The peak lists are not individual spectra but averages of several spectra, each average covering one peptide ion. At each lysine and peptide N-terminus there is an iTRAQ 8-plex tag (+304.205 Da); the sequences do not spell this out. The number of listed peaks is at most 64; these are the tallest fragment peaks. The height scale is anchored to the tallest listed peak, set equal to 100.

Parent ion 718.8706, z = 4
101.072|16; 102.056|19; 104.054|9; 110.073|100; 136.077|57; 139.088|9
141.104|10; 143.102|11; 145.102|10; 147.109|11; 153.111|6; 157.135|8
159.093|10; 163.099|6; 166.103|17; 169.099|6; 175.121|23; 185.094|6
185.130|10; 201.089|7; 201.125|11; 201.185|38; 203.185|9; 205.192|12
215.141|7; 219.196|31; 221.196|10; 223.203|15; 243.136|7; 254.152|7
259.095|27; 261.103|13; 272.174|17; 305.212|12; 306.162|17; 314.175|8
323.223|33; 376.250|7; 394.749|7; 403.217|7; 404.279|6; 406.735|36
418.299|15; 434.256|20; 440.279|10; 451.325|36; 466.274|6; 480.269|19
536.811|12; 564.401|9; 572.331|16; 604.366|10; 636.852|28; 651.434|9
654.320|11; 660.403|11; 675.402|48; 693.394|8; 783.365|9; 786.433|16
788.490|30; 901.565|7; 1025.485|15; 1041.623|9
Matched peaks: 175.121 y1, 272.174 y2, 403.217 y3, 654.320 y5, 783.365 y6, 1025.485 y8, 434.256 b1, 675.402 b3, 406.735 b4 2+, 480.269 b5 2+, 536.811 b6 2+, 572.331 b7 2+, 636.852 b8 2+, 693.394 b9 2+, 786.433 b11 2+, 157.135 internal IA-CO, 185.130 internal IA, 201.089 internal AE, 215.141 internal EL-CO, 243.136 internal EL, 314.175 internal IAE, 101.072 immonium Q, 102.056 immonium E, 104.054 immonium M, 110.073 immonium H, 136.077 immonium Y, 305.212 intact tag
First choice: EIQHFIAELADYLELENHMPR
Confidence: very high
Chemical formula: C122[13C]7H198N33[15N]O38S
Calculated mass: 2871.4532 Da
Share of listed intensity explained: 52%
Protein match: HTH-type transcriptional repressor FabR (fabR, P0ACU5)
Location: 146-166
Taxon: Escherichia coli

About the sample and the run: Species: Escherichia coli. Ion dissociation was performed by HCD.